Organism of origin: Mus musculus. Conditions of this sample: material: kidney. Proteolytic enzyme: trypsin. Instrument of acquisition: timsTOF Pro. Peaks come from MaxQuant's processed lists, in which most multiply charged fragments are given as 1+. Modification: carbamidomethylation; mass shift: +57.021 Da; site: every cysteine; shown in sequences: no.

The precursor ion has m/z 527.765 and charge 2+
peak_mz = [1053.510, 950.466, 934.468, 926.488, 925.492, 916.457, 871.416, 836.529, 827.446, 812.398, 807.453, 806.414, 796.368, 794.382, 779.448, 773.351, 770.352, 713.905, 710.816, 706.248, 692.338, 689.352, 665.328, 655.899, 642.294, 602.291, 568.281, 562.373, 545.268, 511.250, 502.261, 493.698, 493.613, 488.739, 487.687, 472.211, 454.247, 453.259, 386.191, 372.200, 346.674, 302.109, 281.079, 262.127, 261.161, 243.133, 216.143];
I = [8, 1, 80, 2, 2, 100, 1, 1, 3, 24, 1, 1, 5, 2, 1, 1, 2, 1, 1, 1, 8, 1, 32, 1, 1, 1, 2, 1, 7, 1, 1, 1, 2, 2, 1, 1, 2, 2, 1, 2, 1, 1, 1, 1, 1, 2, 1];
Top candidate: ELFK[hydroxyisobutyryl]EM[Oxidation]R, strong
Modifications: hydroxyisobutyrylation on K4 and oxidation on M6; Elemental formula: C46H75N11O15S; Intensity explained: 20%; Bonds covered: 3 of 6; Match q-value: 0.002; From protein: Galactosylgalactosylxylosylprotein 3-beta-glucuronosyltransferase 3 (B3gat3, P58158); Residues the ladder does not order: K4-R7
Fragment assignments:
* 243.133 = b2+
* 454.247 = y6-H2O++
* 665.328 = y4+
* 794.382 = y5-H2O+
* 812.398 = y5+
* 925.492 = y6+
* 926.488 = y6+ isotope